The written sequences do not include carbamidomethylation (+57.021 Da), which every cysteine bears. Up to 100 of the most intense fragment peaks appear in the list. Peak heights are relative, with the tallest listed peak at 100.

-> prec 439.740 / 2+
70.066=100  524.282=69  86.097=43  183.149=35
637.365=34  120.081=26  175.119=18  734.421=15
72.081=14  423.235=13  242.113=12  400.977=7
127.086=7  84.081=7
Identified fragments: P immonium at 70.066; L/I immonium at 86.097; F immonium at 120.081; y1 at 175.119; b3 at 242.113; y3 at 423.235; y4 at 524.282; y5 at 637.365; y6 at 734.421
First choice: SGPLTTFR (confidence 0.99)
Modified residues: none | Formula: C39H63N11O12 | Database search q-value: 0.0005 | Termini: one end was not made by the enzyme

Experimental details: Organism of origin: Rattus norvegicus. Conditions of this sample: method: nanoLC-MS/MS, data-dependent acquisition, label-free. Digest: trypsin.